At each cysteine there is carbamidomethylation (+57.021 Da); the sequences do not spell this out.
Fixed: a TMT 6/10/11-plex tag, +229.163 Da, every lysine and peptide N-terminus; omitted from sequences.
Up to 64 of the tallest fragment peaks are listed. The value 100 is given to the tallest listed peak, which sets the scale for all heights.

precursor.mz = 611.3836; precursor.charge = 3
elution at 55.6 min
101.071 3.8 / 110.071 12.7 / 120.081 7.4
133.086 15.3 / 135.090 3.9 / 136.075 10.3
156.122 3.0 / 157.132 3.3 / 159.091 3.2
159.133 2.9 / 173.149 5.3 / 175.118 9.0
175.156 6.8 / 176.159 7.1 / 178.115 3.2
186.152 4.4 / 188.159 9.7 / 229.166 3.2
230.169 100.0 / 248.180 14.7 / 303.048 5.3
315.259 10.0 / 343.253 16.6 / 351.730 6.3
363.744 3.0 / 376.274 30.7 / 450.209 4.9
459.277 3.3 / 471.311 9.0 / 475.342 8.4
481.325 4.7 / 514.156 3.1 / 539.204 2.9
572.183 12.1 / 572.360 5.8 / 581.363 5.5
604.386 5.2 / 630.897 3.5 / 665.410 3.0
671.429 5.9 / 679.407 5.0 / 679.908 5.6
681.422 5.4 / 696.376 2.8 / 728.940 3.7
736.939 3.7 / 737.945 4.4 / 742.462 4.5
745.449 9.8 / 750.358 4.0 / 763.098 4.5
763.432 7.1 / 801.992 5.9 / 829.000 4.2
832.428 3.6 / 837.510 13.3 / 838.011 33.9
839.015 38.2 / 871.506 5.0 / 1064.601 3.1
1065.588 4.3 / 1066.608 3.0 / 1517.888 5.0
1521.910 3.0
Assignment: LQTVAEKEVK
P(correct): 0.99
Chemical formula: C74[13C]12H149N16[15N]3O23
Monoisotopic mass: 1831.1387 Da
Mass error: -5.3 ppm
Intensity explained: 45%
Bond coverage: 9 of 9
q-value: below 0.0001
Order not fixed by the main ion series: none
Assignments: y1 = 376.274, y2 = 475.342, y3 = 604.386, y4^2+ = 481.325, y6^2+ = 581.363, y7^2+ = 630.897, y8^2+ = 681.422, y9^2+ = 745.449, b1 = 343.253, b2 = 471.311, b3 = 572.360, b4 = 671.429, b5 = 742.462, b6 = 871.506, b8^2+ = 679.407, b9^2+ = 728.940, y9-17^2+ = 736.939, a1 = 315.259, immonium Q = 101.071, whole tag = 230.169, b8^2+ isotope = 679.908

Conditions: The sample comes from Mus musculus. Streptavidin pull-down of p110δ-AviTag or control from lysates; in-gel trypsin digestion; TMT10plex labelling; high-pH reversed-phase fractionation; nLC-MS/MS on Q Exactive Plus with HCD. Conditions of this sample: material: CD4+ T cell blasts; extract: streptavidin affinity purification; mixed: p110δ-AviTag vs control pull-down, unstimulated vs TCR-stimulated. Cleavage enzyme: trypsin. These are HCD spectra acquired on Q Exactive Plus.